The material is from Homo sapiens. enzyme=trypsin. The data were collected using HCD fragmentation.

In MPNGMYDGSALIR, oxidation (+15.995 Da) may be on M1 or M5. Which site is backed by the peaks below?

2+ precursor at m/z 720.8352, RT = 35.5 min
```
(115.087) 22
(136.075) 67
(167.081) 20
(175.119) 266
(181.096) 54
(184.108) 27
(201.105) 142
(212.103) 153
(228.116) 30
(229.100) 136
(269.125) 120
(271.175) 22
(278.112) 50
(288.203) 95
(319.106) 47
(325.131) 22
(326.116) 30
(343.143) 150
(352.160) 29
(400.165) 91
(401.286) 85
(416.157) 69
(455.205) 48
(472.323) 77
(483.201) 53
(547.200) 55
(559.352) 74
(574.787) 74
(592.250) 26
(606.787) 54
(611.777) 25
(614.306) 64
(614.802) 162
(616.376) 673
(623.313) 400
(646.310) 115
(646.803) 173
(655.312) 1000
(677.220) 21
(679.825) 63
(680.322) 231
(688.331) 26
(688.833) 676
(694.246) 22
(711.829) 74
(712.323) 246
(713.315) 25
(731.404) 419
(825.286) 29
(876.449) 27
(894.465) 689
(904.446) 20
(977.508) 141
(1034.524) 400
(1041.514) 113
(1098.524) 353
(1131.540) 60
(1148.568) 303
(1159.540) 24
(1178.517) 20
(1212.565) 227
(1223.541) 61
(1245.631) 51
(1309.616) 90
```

y12++ at 655.312, y10 at 1098.524 and y11 at 1212.565 can be explained by M5 but not by M1. Answer: M5 (MPNGM[+15.9949]YDGSALIR).

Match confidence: 99%
What each peak is: y1 175.12, y2 288.20, y3 401.29, y4 472.32, y5 559.35, y6 616.38, y7 731.40, y8 894.47, y10 1098.52, y11 1212.57, y11++ 606.79, y12 1309.62, y12++ 655.31, b2 229.10, b3 343.14, b4 400.17, b5 547.20, b7 825.29, y2-NH3 271.18, y8-H2O 876.45, y9-CH4SO 977.51, y10-CH4SO 1034.52, y11-CH4SO 1148.57, y11-CH4SO++ 574.79, y12-CH4SO++ 623.31, y12-H2O++ 646.31, y12-NH3++ 646.80, b3-H2O 325.13, b3-NH3 326.12, b5-CH4SO 483.20, a2 201.11, precursor-CH4SO++ 688.83, precursor-H2O++ 711.83, precursor-NH3++ 712.32, PN-CO internal 184.11, PN internal 212.10, PNG internal 269.13, NGM[+15.9949] internal 319.11, PNGM[+15.9949] internal 416.16, PNGM[+15.9949]YD internal 694.25, Imm-Y 136.08